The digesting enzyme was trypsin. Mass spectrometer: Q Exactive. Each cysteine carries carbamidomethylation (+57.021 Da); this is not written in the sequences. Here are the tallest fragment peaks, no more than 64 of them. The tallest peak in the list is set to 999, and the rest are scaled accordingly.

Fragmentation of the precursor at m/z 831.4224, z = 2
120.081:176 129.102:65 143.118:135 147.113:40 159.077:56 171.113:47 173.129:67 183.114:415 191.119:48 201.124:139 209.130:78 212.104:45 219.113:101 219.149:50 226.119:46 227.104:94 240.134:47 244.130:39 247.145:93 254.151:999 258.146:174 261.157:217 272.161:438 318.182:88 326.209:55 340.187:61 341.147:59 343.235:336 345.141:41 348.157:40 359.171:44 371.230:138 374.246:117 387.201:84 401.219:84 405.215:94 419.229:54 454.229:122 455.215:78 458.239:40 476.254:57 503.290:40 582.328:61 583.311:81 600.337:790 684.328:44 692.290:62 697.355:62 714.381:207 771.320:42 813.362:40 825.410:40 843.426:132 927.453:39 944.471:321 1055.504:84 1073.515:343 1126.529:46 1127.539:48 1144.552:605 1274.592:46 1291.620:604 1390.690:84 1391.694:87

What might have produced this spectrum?
LSAVFAETENPELNK - 99%

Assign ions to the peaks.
[(120.08, "Imm-F"), (129.10, "y1-18"), (143.12, "int. AV-28"), (147.11, "y1"), (159.08, "int. SA"), (171.11, "int. AV"), (173.13, "a2"), (183.11, "b2-18"), (191.12, "int. FA-28"), (201.12, "b2"), (212.10, "int. NP"), (219.11, "int. FA"), (219.15, "int. VF-28"), (227.10, "int. PE"), (240.13, "int. SAV-18"), (244.13, "y2-17"), (247.15, "int. VF"), (254.15, "b3-18"), (258.15, "int. SAV"), (261.16, "y2"), (272.16, "b3"), (318.18, "int. AVF"), (340.19, "int. PEL"), (341.15, "int. ENP"), (343.24, "a4"), (345.14, "int. TEN"), (348.16, "int. FAE"), (371.23, "b4"), (405.22, "int. SAVF"), (454.23, "int. NPEL"), (582.33, "y5-18"), (583.31, "y5-17"), (600.34, "y5"), (697.36, "y6-17"), (714.38, "y6"), (825.41, "y7-18"), (843.43, "y7"), (927.45, "y8-17"), (944.47, "y8"), (1055.50, "y9-18"), (1073.52, "y9"), (1144.55, "y10"), (1274.59, "y11-17"), (1291.62, "y11"), (1390.69, "y12"), (1391.69, "y12+i")]

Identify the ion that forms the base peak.
m/z 254.151 = b3-18; the first 3 residues (LSA), charge 1+ after loss of water.

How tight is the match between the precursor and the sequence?
The expected m/z is 831.4227, making the error -0.3 ppm.

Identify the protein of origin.
Uncharacterized protein (FUG_LOCUS122077, A0A4U9F712, Gibberella zeae), residues 38 to 52.